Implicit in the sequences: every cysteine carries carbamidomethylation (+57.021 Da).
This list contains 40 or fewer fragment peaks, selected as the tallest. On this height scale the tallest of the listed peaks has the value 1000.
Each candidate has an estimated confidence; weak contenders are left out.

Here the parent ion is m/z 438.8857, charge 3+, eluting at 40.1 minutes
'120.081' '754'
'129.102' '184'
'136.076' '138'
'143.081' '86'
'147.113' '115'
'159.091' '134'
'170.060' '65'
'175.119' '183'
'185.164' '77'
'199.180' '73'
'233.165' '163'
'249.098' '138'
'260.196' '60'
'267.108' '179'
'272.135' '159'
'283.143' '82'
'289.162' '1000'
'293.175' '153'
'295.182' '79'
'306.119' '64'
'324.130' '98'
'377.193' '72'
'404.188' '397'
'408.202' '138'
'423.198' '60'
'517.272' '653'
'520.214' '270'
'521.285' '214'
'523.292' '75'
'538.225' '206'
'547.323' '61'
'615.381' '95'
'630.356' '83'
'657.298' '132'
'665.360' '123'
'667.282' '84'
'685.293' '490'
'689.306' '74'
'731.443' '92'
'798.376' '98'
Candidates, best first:
* EHGVDFLLDNR, probability 99%
Molecular formula: C57H87N17O19
Calculated monoisotopic mass: 1313.6364 Da
Intensity explained: 68%
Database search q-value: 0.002
Peak labels: 175.119 (y1 +R) | 289.162 (y2 +N) | 404.188 (y3 +D) | 517.272 (y4 +L) | 630.356 (y5 +L) | 267.108 (b2 +EH) | 324.130 (b3 +G) | 423.198 (b4 +V) | 538.225 (b5 +D) | 685.293 (b6 +F) | 798.376 (b7 +L) | 272.135 (y2-NH3) | 249.098 (b2-H2O) | 306.119 (b3-H2O) | 520.214 (b5-H2O) | 667.282 (b6-H2O) | 657.298 (a6) | 120.081 (imm(F))

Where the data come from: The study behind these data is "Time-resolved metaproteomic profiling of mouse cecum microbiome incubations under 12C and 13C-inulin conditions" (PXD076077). Cecal microbial cells incubated anaerobically at 37 °C in 10-fold diluted Gifu medium with 4 g/l inulin or U-13C-inulin; proteins trypsin-digested; label-free DDA LC-MS/MS on Orbitrap Fusion. Proteins were subjected to digestion with trypsin. The mass spectrometer used was Orbitrap Fusion, with HCD as the fragmentation method.